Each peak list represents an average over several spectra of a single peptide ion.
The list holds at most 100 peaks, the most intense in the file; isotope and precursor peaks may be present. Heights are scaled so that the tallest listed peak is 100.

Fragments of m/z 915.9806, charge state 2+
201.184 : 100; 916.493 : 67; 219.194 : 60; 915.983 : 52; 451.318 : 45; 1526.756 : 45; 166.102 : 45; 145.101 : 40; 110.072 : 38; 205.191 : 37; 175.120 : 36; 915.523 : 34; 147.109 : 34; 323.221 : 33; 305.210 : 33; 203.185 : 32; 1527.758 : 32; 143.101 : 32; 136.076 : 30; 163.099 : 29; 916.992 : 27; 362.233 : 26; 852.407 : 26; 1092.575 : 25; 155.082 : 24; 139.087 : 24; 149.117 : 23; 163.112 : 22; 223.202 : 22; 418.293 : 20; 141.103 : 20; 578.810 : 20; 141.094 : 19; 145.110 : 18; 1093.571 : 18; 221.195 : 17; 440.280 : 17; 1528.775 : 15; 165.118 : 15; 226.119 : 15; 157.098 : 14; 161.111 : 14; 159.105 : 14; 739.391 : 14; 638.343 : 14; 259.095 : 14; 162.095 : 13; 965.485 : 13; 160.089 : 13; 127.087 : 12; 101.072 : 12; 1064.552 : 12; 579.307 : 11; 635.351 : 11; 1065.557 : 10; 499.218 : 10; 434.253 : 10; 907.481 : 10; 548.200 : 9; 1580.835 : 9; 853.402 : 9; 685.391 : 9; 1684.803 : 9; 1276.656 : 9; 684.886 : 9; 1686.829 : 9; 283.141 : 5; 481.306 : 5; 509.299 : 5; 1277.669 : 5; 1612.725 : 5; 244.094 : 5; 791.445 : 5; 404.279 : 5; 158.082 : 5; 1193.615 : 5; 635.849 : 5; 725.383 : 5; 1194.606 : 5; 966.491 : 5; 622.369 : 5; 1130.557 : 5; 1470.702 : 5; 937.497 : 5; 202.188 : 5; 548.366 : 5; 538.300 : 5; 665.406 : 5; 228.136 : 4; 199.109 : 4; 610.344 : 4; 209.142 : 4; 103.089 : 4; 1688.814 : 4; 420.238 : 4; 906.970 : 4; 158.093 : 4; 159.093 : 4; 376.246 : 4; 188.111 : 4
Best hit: [iTRAQ8plex]-GFETPTINELSYR
Estimated probability: 90%
PTMs: an iTRAQ 8-plex tag on the N-terminus; Calculated monoisotopic mass: 1829.9466 Da; Bond coverage: 7 of 12; Protein match: Pyrroloquinoline quinone transporter (pqqU, P76115); Residues: 470-482
Ions assigned:
136.076	Y immonium
158.093	y1-17
175.120	y1
305.210	cleaved tag
362.233	b1
481.306	a2
509.299	b2
538.300	y4
610.344	a3
638.343	b3
739.391	b4
906.970	precursor-18^2
907.481	precursor-17^2
915.983	precursor^2
916.493	precursor^2 13C
916.992	precursor^2 13C2
937.497	b6
1092.575	y9
1093.571	y9 13C
1193.615	y10
1194.606	y10 13C
1276.656	b9-17
1277.669	b9-17 13C

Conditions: Organism: Escherichia coli. The fragmentation method was HCD.